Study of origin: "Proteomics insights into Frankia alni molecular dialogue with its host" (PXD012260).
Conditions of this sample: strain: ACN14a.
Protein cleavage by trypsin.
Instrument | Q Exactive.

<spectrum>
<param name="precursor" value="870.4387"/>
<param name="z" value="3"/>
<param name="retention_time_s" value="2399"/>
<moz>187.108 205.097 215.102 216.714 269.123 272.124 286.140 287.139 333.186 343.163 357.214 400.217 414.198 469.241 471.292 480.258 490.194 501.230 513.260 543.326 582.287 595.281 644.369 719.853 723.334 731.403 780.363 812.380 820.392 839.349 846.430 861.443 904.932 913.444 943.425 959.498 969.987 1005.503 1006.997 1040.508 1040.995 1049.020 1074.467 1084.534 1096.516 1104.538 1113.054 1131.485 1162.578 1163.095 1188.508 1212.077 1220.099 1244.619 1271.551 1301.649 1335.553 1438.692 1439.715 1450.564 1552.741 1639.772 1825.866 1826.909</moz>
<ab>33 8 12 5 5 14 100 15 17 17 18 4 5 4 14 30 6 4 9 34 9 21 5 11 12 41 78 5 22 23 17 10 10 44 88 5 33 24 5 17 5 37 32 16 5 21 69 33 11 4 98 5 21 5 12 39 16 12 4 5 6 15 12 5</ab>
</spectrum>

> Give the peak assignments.
| m/z | ion |
|---|---|
| 543.33 | y5 |
| 644.37 | y6 +T |
| 731.40 | y7 +S |
| 846.43 | y8 +D |
| 959.50 | y9 +L |
| 480.26 | y9++ |
| 1244.62 | y12 +GNN |
| 1301.65 | y13 +G |
| 1438.69 | y14 +H |
| 719.85 | y14++ |
| 1552.74 | y15 +N |
| 1639.77 | y16 +S |
| 820.39 | y16++ |
| 1825.87 | y18 +SV |
| 913.44 | y18++ |
| 969.99 | y19++ +I |
| 1005.50 | y20++ +A |
| 1049.02 | y21++ +S |
| 1084.53 | y22++ +A |
| 1113.05 | y23++ +G |
| 1162.58 | y24++ +V |
| 1220.10 | y25++ +D |
| 286.14 | b3 +AVD |
| 513.26 | b6 +VGA |
| 904.93 | y18-NH3++ |
| 1040.51 | y21-NH3++ |
| 1104.54 | y23-NH3++ |
| 582.29 | b7-H2O |
| 187.11 | SV internal |
| 215.10 | VD internal |
| 272.12 | DVG internal |
| 343.16 | NLD internal |

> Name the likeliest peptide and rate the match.
1. AVDVGASAISVSNHGGNNLDSTPASIR, secure, 99%
Likely also present: FGSDM[Oxidation]GGMYGQDFSAR, 2+, precursor 871.35. Ions: b2 205.10, y3 333.19, y5 595.28, y7 780.36, y8 943.43, y9 1074.47, y10 1131.49, y11 1188.51, y13 1450.56